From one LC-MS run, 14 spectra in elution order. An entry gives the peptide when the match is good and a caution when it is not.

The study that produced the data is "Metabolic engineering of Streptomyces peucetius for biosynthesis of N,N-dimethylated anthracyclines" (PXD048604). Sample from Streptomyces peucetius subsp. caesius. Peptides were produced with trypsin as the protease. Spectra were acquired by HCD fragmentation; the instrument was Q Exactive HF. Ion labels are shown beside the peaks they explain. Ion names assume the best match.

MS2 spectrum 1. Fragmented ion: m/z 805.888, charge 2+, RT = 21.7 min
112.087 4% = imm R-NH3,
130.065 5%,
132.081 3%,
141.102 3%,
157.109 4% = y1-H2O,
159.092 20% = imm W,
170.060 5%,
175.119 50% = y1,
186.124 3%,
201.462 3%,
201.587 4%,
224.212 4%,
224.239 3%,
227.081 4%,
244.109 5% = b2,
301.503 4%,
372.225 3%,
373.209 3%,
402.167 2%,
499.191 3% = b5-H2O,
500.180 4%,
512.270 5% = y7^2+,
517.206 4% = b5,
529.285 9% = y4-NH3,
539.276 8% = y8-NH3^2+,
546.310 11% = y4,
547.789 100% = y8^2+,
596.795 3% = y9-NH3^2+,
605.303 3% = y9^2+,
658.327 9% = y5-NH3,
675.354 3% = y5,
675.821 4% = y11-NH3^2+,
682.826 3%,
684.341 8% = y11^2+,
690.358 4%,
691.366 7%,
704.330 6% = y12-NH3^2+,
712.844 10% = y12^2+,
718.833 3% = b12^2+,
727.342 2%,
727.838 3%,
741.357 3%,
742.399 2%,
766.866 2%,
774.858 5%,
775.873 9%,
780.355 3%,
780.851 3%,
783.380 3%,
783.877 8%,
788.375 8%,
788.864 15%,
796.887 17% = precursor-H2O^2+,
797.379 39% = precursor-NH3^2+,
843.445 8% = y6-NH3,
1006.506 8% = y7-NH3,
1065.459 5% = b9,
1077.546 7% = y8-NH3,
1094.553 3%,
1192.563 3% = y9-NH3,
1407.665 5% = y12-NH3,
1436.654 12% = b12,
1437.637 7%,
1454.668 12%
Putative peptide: WGGTDAYK(+57.02)ESQRR
How sure: leaning
Precursor neutral mass: 1609.761 Da

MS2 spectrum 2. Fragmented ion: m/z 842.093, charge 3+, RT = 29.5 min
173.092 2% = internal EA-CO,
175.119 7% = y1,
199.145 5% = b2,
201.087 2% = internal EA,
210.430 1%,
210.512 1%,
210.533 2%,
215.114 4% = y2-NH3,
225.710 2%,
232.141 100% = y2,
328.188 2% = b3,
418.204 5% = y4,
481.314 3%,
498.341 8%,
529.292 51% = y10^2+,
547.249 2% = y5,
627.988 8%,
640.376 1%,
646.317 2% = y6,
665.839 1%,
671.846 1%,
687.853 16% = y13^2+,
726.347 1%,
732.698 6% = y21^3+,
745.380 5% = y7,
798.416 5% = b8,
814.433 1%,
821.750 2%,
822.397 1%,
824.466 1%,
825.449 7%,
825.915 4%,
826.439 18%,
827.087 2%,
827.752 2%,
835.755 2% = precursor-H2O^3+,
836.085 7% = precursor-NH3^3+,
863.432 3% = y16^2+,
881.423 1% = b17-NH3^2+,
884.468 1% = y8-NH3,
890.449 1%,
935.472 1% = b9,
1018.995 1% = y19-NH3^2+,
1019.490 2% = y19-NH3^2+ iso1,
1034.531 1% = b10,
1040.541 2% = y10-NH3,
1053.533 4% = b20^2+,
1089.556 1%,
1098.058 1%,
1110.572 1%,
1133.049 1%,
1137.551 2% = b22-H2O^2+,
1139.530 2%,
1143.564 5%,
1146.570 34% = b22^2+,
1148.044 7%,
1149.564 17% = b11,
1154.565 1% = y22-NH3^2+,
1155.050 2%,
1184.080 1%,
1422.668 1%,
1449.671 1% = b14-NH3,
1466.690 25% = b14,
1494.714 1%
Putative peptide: VVEAAGDRHVDTTDGVRVVEADGR isolated at M+1
How sure: confident
Chemical formula: C103H171N35O39; Calculated monoisotopic mass: 2522.2473 Da; Intensity explained: 77%; Bonds covered: 13 of 23; Precursor neutral mass: 2523.257 Da (M+1 peak); Residues the ladder does not order: A4-R8, T12-D14, G15-R17, A21-D22

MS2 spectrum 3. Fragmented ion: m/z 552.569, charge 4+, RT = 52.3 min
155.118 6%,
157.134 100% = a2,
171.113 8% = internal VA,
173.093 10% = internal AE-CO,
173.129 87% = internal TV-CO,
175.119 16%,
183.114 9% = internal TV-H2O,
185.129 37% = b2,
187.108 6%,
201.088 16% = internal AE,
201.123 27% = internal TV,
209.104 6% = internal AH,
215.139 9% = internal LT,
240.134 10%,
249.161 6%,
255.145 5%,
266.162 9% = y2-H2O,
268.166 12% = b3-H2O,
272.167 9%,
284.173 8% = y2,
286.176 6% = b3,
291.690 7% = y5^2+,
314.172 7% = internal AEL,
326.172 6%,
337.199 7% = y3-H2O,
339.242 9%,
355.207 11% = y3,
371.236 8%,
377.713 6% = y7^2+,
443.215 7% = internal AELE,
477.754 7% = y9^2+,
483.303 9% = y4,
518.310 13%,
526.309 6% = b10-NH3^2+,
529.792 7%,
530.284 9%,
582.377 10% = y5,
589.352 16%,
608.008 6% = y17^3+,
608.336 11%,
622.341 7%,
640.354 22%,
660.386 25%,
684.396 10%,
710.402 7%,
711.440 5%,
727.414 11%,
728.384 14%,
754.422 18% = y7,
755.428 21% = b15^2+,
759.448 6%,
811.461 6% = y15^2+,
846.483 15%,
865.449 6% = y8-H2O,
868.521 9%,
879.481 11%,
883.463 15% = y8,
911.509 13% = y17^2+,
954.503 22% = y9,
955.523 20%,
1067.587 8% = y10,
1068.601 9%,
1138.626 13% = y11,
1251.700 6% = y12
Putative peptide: ALTVAELEKLAIAEGDVKAHK isolated at M+1
How sure: confident
Chemical formula: C98H168N26O31; Calculated monoisotopic mass: 2205.2369 Da; Intensity explained: 64%; Bonds covered: 15 of 20; Precursor neutral mass: 2206.247 Da (M+1 peak); Residues the ladder does not order: A1-L2, A5-E6, L7-K9, H20-K21

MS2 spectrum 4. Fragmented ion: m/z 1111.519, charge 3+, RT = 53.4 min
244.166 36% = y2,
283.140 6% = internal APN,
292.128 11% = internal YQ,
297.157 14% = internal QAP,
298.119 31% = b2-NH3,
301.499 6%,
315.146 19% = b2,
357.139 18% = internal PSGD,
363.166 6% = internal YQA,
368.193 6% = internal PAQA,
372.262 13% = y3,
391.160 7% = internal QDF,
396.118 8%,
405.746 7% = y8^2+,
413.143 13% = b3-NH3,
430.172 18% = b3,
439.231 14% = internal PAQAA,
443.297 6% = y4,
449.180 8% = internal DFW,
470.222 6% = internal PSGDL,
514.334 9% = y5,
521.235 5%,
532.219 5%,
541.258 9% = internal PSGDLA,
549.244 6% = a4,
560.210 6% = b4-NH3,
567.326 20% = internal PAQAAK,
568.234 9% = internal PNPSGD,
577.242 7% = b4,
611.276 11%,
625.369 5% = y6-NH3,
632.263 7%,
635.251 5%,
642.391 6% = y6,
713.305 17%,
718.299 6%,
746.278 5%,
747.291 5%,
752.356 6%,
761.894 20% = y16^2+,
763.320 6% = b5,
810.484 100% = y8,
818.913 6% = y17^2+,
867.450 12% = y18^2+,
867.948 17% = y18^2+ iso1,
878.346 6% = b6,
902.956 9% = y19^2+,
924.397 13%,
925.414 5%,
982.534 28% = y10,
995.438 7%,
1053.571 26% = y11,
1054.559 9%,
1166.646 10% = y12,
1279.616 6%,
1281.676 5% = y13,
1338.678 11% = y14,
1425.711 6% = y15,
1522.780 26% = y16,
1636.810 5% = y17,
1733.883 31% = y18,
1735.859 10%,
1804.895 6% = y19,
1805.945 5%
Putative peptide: WQDFWDAEGTYQAPNPSGDLAGDPAQAAKPK isolated at M+1
How sure: confident
Chemical formula: C149H211N39O49; Calculated monoisotopic mass: 3330.5218 Da; Intensity explained: 82%; Bonds covered: 21 of 30; Precursor neutral mass: 3331.535 Da (M+1 peak); Residues the ladder does not order: W1-Q2, A7-Q12, G22-D23, P24-A25, P30-K31

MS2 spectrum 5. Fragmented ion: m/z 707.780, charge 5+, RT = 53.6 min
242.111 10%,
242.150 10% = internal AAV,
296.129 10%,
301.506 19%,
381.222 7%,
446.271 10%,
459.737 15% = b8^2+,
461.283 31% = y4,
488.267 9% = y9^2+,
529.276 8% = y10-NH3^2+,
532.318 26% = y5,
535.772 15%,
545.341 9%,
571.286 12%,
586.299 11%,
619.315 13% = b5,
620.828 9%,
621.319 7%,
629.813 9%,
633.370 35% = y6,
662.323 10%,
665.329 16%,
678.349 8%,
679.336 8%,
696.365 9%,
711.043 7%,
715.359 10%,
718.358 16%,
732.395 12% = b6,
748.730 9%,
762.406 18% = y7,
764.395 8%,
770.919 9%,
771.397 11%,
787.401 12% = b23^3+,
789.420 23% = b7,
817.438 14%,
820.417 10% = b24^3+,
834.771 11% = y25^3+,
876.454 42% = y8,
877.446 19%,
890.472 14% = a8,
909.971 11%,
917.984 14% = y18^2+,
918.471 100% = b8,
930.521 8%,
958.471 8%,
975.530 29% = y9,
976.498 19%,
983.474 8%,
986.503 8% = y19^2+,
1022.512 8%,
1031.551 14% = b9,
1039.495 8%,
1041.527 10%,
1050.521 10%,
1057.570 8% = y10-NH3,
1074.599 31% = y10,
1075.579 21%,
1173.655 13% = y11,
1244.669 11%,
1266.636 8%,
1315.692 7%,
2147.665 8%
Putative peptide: GYRIELGEISTALSAHPDVAHAAVVVNETAGTKR isolated at M+2
How sure: fairly confident
Chemical formula: C153H250N46O50; Calculated monoisotopic mass: 3531.8434 Da; Intensity explained: 54%; Bonds covered: 15 of 33; Precursor neutral mass: 3533.864 Da (M+2 peak); Residues the ladder does not order: G1-E5, S10-A15, P17-A23, G31-R34

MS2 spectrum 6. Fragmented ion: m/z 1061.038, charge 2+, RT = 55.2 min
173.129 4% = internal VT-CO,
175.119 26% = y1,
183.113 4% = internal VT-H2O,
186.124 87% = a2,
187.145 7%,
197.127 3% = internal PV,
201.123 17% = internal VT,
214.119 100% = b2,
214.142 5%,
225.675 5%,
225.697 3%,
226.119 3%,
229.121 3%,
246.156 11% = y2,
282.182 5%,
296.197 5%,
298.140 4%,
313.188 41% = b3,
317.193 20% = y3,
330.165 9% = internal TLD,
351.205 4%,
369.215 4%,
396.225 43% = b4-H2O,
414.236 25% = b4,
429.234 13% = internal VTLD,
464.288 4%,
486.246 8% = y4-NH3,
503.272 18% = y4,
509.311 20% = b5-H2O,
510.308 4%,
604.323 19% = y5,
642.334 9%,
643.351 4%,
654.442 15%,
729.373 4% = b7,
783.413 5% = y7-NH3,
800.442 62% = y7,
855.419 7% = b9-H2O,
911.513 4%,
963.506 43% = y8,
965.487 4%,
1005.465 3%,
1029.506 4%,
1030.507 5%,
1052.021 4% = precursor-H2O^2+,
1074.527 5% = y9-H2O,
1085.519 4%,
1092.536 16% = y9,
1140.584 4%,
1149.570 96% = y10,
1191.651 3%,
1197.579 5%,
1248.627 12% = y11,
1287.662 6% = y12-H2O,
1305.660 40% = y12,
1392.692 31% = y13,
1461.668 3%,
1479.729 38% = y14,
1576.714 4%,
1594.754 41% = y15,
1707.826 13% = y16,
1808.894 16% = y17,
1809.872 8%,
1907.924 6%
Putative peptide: (+57.02)-GVVTLDSSGVGEYPVTWAAR
How sure: leaning
Precursor neutral mass: 2120.061 Da

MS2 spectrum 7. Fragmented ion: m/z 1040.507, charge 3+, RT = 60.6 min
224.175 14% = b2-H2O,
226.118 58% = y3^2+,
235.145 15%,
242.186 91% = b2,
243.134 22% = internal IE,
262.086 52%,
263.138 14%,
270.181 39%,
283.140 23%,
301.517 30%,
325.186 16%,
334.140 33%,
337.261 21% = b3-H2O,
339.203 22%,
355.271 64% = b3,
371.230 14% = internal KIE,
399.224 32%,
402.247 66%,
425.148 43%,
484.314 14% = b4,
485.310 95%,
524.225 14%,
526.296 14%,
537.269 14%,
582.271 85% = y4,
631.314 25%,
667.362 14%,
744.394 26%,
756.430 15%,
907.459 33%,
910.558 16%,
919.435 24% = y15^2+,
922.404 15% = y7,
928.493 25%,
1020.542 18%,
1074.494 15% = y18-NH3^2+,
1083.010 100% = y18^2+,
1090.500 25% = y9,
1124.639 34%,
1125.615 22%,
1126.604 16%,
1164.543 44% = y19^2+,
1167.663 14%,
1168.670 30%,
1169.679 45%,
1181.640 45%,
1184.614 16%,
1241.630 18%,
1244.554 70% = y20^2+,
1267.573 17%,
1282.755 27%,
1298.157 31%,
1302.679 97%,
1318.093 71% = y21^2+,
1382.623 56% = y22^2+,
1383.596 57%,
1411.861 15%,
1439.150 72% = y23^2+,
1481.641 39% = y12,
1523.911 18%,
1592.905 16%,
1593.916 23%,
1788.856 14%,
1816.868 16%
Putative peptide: LKIEFC(+57.02)YPTEVTRPYMPAPQDMFER isolated at M+1
How sure: confident
Chemical formula: C141H212N34O40S3; Calculated monoisotopic mass: 3117.4762 Da; Intensity explained: 42%; Bonds covered: 12 of 24; Precursor neutral mass: 3118.499 Da (M+1 peak); Residues the ladder does not order: L1-K2, P8-E10, V11-R13, P14-M16, P17-A18, P19-D21, F23-R25

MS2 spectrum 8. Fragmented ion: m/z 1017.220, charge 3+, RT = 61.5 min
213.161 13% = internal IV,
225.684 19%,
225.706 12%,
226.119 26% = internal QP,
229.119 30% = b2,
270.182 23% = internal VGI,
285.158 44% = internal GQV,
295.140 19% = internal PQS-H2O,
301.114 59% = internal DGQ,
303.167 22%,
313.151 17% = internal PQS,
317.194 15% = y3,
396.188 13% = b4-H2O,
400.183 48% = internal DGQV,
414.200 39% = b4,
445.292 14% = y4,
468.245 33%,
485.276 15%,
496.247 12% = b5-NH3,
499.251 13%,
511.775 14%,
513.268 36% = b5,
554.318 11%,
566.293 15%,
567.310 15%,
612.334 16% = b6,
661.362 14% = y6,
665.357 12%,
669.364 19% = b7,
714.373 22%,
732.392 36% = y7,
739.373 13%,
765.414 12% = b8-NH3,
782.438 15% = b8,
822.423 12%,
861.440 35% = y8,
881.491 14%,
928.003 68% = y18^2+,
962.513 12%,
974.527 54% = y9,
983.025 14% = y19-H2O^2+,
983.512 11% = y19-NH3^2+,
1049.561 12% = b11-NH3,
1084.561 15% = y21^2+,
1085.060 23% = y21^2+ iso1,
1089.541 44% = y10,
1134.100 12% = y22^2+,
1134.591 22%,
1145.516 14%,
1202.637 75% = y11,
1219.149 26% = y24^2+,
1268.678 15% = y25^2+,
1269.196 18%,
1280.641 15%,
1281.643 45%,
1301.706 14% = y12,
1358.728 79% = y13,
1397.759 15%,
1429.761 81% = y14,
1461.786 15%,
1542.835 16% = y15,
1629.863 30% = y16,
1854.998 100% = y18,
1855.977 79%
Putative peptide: LDGQVVGIVANQPQSLAGVLDIEASEKAAR isolated at M+1
How sure: confident
Chemical formula: C131H222N38O45; Calculated monoisotopic mass: 3047.6251 Da; Intensity explained: 72%; Bonds covered: 21 of 29; Precursor neutral mass: 3048.638 Da (M+1 peak); Residues the ladder does not order: L1-D2, G3-Q4, A10-Q12, P13-Q14, S25-E26, A28-R30

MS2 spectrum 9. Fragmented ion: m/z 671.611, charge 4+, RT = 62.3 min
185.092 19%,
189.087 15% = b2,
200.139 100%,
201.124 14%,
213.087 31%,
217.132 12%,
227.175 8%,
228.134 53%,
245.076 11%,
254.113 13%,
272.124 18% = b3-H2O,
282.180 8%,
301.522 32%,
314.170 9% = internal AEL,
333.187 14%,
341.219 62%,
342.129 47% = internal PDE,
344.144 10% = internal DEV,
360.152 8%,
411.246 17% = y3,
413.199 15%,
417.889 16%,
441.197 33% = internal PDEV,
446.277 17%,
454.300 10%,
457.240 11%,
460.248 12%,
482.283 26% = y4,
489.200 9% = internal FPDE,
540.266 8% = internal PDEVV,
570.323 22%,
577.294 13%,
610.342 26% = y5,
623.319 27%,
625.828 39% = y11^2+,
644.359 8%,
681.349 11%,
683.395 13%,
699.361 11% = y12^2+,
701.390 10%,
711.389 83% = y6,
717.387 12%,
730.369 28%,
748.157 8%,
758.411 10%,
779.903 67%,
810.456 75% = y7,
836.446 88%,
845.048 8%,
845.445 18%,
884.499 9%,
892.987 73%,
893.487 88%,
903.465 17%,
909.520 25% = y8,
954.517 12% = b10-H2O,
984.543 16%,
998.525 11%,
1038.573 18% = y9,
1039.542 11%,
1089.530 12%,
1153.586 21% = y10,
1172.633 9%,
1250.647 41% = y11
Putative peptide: STTAELLKGAAELFPDEVVTQAHVR isolated at M+1
How sure: confident
Chemical formula: C118H192N32O39; Calculated monoisotopic mass: 2681.4024 Da; Intensity explained: 34%; Bonds covered: 11 of 24; Precursor neutral mass: 2682.415 Da (M+1 peak); Residues the ladder does not order: S1-T2, T3-L13, H23-R25

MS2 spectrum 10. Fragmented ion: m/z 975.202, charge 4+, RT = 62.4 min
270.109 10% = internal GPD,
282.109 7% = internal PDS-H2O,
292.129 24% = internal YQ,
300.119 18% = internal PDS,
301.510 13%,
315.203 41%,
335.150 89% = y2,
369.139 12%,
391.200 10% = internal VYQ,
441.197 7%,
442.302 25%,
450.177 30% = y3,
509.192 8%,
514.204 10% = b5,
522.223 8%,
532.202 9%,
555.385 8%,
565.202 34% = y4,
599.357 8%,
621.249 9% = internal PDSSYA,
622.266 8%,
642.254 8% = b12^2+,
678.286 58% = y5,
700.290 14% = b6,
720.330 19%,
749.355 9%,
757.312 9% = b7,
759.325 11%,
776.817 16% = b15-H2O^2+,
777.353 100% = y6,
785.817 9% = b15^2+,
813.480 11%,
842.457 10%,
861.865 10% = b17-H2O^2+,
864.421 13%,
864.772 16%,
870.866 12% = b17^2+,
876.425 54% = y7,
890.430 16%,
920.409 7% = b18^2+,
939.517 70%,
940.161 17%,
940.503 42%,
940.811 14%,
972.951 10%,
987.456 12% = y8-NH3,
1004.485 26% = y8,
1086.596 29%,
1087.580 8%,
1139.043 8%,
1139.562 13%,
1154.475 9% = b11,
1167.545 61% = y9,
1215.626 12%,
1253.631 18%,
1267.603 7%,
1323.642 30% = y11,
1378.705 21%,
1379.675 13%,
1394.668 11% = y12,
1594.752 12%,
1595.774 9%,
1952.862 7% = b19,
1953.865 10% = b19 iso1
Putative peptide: TSGHMWGPDGQEADTVAVLPDSSYAGVYQVVIDDC(+57.02)R isolated at M+2
How sure: confident
Chemical formula: C167H251N45O59S2; Calculated monoisotopic mass: 3894.7465 Da; Intensity explained: 56%; Bonds covered: 19 of 35; Precursor neutral mass: 3896.779 Da (M+2 peak); Residues the ladder does not order: T1-M5, P8-Q11, A13-T15, V16-A17, P20-Y24, G26-V27, C35-R36

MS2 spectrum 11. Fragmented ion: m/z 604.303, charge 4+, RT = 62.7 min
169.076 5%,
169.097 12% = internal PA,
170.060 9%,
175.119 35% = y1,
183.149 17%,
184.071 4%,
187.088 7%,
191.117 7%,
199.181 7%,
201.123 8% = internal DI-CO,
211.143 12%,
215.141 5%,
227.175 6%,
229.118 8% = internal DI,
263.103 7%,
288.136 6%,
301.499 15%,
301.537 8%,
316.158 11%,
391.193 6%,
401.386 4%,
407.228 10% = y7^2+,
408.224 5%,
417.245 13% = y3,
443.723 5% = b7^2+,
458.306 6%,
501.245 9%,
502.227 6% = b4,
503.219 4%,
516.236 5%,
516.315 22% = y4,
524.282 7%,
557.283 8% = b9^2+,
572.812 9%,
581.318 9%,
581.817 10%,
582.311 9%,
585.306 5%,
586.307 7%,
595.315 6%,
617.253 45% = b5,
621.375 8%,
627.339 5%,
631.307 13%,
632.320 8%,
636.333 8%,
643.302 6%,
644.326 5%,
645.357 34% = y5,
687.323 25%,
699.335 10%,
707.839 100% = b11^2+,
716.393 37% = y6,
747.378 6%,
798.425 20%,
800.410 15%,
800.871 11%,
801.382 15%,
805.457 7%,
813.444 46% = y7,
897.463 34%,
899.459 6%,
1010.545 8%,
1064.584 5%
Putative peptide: RSEEDIRINWDWPAEVLER isolated at M+1
How sure: fairly confident
Also possible: RSEEDIRIN(+0.98)WDWPAEVLER - doubtful
The extra dalton could be deamidation or an isotope peak.
Chemical formula: C106H161N31O34; Calculated monoisotopic mass: 2412.1822 Da; Intensity explained: 47%; Bonds covered: 11 of 18; Precursor neutral mass: 2413.183 Da (M+1 peak); Residues the ladder does not order: R1-E4, I6-R7, I8-N9, W10-D11, L17-E18

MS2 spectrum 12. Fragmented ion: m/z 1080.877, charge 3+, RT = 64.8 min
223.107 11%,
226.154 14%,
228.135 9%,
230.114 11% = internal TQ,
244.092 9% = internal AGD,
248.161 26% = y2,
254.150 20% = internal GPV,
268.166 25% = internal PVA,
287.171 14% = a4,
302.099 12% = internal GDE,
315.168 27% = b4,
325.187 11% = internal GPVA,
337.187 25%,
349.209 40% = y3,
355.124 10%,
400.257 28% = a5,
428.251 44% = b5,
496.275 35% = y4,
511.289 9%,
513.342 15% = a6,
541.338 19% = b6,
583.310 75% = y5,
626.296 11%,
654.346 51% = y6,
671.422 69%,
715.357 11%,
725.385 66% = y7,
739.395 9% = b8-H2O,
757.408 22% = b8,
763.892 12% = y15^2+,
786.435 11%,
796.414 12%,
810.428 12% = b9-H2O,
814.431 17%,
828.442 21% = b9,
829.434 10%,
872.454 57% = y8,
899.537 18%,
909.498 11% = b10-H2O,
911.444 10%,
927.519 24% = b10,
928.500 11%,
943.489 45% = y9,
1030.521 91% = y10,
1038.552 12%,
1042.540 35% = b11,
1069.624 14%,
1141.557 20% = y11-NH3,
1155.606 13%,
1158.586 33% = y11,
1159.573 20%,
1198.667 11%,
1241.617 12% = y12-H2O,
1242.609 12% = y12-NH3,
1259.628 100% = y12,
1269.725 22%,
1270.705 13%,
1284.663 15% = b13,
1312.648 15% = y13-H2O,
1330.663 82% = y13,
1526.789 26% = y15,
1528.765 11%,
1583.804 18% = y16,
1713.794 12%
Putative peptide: IGSGIITDAVDLEAGDEGPVATQSAFAASFTTK isolated at M+1
How sure: confident
Chemical formula: C141H223N35O52; Calculated monoisotopic mass: 3238.5881 Da; Intensity explained: 76%; Bonds covered: 22 of 32; Precursor neutral mass: 3239.609 Da (M+1 peak); Residues the ladder does not order: I1-G4, T7-D8, L12-E13, A14-E17, P19-V20, T32-K33

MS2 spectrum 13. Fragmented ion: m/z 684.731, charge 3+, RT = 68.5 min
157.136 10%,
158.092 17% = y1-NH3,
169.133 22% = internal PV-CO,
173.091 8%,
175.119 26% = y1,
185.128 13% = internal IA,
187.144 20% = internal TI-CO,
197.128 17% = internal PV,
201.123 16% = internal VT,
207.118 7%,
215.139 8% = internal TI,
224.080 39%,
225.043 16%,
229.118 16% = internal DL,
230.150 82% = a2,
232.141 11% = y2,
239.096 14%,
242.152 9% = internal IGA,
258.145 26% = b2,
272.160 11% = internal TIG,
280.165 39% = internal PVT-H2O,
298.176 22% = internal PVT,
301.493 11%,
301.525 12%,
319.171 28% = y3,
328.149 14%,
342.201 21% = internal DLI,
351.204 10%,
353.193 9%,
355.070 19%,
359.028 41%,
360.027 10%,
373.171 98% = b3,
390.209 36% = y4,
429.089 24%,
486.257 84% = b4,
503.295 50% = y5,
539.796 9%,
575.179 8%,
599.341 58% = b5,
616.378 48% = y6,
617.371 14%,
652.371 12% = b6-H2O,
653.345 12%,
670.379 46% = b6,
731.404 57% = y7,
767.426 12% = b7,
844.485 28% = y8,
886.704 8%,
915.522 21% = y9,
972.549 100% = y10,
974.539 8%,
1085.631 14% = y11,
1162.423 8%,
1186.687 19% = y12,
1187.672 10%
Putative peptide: (+57.02)-TVDLIAPVTIGALDLIASGR
How sure: leaning
Precursor neutral mass: 2051.171 Da

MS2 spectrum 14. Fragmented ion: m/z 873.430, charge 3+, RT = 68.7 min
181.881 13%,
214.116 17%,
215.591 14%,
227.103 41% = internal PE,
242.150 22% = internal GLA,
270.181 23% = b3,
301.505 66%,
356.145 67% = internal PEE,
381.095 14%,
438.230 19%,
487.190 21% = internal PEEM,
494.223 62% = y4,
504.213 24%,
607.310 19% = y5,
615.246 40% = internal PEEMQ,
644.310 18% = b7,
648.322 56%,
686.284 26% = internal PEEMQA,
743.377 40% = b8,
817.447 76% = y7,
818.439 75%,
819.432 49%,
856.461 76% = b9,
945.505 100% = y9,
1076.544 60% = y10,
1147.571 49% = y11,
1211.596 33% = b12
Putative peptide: VGLAMGDVLPEEMQAMAGPLIGMMR isolated at M+1
How sure: fairly confident
Chemical formula: C111H189N29O33S5; Calculated monoisotopic mass: 2616.2606 Da; Intensity explained: 69%; Bonds covered: 11 of 24; Precursor neutral mass: 2617.268 Da (M+1 peak); Residues the ladder does not order: V1-L3, A4-D7, P10-E12, M13-Q14, A17-G18, P19-L20, G22-R25